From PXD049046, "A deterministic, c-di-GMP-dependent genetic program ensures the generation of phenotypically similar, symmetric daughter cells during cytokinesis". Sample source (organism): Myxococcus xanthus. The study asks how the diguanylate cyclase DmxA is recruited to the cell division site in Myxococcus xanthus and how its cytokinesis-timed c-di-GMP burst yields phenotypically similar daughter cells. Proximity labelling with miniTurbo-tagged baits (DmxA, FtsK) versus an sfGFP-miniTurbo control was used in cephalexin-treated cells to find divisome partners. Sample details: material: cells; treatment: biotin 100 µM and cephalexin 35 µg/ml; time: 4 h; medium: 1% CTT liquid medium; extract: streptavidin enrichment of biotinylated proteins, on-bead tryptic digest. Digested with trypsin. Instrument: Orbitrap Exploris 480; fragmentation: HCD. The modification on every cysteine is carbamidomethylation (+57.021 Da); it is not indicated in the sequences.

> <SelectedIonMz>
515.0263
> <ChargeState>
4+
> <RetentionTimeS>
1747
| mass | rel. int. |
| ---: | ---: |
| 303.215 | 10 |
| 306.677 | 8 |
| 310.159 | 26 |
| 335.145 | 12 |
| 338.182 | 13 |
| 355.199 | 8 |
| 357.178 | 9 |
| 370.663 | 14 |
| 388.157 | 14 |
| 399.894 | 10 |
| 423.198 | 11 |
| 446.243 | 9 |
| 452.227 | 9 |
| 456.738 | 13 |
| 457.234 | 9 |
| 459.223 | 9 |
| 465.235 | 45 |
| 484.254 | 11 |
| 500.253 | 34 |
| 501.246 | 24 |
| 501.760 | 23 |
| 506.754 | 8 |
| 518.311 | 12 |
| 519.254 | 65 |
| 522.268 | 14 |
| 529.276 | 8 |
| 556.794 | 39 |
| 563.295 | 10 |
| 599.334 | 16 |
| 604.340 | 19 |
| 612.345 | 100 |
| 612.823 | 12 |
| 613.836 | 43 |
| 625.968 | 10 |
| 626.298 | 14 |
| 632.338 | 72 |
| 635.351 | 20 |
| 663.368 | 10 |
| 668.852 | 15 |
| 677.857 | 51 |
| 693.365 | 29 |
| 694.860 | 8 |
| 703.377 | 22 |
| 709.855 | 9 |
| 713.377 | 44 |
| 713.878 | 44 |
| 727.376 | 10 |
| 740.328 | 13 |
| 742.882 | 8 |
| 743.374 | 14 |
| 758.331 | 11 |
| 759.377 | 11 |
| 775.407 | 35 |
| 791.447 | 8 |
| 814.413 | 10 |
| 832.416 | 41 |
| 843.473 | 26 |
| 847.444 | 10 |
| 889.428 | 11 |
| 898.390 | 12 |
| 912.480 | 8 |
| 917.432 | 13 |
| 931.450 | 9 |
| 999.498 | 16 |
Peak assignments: 303.215 = y(2); 612.345 = y(5); 306.677 = y(5)^2; 775.407 = y(6); 456.738 = y(7)^2; 999.498 = y(8); 500.253 = y(8)^2; 556.794 = y(9)^2; 677.857 = y(11)^2; 713.377 = y(12)^2; 519.254 = b(5); 632.338 = b(6); 703.377 = b(7); 832.416 = b(8); 668.852 = y(11)-H2O^2; 501.246 = b(5)-H2O; 814.413 = b(8)-H2O; 604.340 = a(6); 338.182 = int. ISH; 357.178 = int. DAGI; 713.878 = y(12)^2 isotope
Likeliest peptide: KFDAGIAEIISHYPPDRK
Estimated confidence: confident
Precursor mass error: +0.9 ppm; Bond coverage: 10 of 17; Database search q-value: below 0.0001; Protein: NAD(P)H-dependent oxidoreductase subunit E (HNV28_31865, A0A4Y6CAS2); Position in protein: 13-30; Order taken from the database: K1-G5, P14-D16, R17-K18